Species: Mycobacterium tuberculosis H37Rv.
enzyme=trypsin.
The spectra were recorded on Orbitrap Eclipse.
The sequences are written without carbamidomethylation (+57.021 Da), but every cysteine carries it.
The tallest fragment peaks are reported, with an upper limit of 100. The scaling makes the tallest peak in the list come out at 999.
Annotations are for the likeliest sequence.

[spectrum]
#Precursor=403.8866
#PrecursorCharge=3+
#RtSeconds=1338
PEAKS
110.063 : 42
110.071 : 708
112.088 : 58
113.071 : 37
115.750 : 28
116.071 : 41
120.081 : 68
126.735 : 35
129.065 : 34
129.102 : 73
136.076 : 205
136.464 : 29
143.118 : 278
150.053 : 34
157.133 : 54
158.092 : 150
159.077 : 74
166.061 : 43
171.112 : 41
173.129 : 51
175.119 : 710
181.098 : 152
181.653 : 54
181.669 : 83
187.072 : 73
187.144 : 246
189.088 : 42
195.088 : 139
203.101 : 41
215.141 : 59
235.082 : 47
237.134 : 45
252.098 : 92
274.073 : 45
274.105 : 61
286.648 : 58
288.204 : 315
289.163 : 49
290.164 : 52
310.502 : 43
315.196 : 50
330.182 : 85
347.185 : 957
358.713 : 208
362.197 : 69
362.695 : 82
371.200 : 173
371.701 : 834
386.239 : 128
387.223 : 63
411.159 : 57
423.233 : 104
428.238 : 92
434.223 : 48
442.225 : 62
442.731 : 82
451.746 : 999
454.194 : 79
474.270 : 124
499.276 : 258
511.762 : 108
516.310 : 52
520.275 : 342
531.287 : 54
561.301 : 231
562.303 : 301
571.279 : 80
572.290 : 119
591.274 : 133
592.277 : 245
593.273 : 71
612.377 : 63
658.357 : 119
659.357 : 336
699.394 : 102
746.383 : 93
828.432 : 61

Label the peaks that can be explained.
175.119 = y1, 315.196 = y5(2+), 358.713 = y6(2+), 423.233 = y7(2+), 451.746 = y8(2+), 520.275 = y9(2+), 171.112 = b2, 158.092 = y1-17, 428.238 = y3-17, 499.276 = y4-17, 699.394 = y6-17, 828.432 = y7-17, 511.762 = y9-17(2+), 561.301 = y10-17(2+), 290.164 = b3-18, 347.185 = b4-18, 143.118 = a2, 159.077 = int. GE-28, 187.072 = int. GE, 195.088 = int. HG, 237.134 = int. VH, 274.105 = int. GES, 110.071 = immonium H, 112.088 = immonium R-17

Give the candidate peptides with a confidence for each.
{"AVHGESLANRR": "very strong, 99%"}